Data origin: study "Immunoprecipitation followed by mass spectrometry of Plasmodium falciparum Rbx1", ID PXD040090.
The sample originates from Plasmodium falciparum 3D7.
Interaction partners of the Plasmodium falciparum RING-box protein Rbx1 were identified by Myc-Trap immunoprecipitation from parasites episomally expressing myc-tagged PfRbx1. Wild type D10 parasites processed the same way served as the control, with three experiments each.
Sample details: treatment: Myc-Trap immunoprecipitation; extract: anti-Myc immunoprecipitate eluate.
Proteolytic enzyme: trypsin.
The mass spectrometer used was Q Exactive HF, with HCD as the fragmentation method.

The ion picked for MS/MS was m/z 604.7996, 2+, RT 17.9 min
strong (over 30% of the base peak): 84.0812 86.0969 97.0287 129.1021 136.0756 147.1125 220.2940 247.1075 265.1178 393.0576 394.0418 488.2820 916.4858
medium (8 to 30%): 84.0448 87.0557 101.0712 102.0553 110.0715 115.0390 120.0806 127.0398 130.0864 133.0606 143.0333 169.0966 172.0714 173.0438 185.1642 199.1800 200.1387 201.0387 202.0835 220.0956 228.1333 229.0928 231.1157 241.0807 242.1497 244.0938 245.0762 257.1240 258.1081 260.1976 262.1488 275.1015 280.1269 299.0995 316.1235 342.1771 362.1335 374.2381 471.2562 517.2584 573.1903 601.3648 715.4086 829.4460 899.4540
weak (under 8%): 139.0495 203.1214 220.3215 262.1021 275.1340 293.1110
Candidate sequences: {"EYSNNLNNIK": "99%"}
PTMs: none
Chemical formula: C51H81N15O19
Theoretical neutral mass: 1207.5833 Da
Explained intensity: 57%
Bond coverage: 8 of 9
Protein match: Exosome complex exonuclease RRP44 (PF3D7_1359300, Q8IDB6)
Residues: 486-495
Species: Plasmodium falciparum
Measured neutral mass: 1207.585 Da
Residues whose order the peaks leave open: E1-Y2
Peak labels: 84.04 = E-H2O immonium; 84.08 = K-NH3 immonium; 86.10 = L/I immonium; 87.06 = N immonium; 102.06 = a1; 129.10 = y1-H2O; 130.09 = y1-NH3; 136.08 = Y immonium; 147.11 = y1; 200.14 = internal-NL-CO; 202.08 = internal-SN; 228.13 = internal-NL; 229.09 = internal-NN; 260.20 = y2; 265.12 = a2; 275.10 = b2-H2O; 293.11 = b2; 316.12 = internal-SNN; 342.18 = internal-NNL; 362.13 = b3-H2O; 374.24 = y3; 471.26 = y4-NH3; 488.28 = y4; 601.36 = y5; 715.41 = y6; 829.45 = y7; 899.45 = y8-NH3; 916.49 = y8